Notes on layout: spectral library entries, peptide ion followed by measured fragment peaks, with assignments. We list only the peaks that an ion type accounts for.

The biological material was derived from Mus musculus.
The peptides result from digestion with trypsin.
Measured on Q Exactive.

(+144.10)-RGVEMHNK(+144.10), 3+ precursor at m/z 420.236
104.053	5	immonium M
110.071	100	immonium H
145.108	32	intact tag
179.619	3	b2++
229.153	3	b3++
252.109	4	internal-HN
271.662	18	y3++
291.215	55	y1
293.675	24	b4++
359.197	4	b5++
388.231	22	y2-NH3
405.258	48	y2
429.305	8	a3
440.273	6	b3-NH3
457.299	5	b3
542.315	11	y3
558.349	20	a4
569.318	11	b4-NH3
586.343	47	b4
689.388	20	a5
700.357	4	b5-NH3
717.384	15	b5
Conf.: 99%

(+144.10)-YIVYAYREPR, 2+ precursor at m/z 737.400
112.087	7	immonium R-NH3
136.076	10	immonium Y
145.109	73	intact tag
158.092	7	y1-NH3
175.119	53	y1
255.145	16	y2-NH3
272.171	100	y2
280.177	19	a1
308.173	56	b1
376.223	7	internal-IVY
421.256	33	b2
492.329	7	a3
520.325	33	b3
683.387	13	b4
774.391	10	y6-NH3
937.455	18	y7-NH3
954.479	9	y7
1036.520	18	y8-NH3
1053.547	8	y8
1073.591	15	b7
1149.606	14	y9-NH3
1174.636	27	a8
1202.633	9	b8
Conf.: 99%

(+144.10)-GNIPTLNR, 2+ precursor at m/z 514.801
145.108	30	intact tag
158.092	9	y1-NH3
174.135	7	a1
175.119	39	y1
199.107	4	internal-PT
202.130	13	b1
272.135	8	y2-NH3
288.178	11	a2
316.173	63	b2
384.236	5	y3-H2O
385.219	4	y3-NH3
401.263	42	a3
402.246	6	y3
426.234	4	internal-NIPT
429.257	42	b3
503.294	10	y4
506.289	6	precursor-NH3++
582.336	5	y5-H2O
583.319	17	y5-NH3
599.363	4	a5
600.346	100	y5
609.348	6	b5-H2O
627.358	5	b5
713.431	14	y6
827.474	14	y7
Conf.: 99%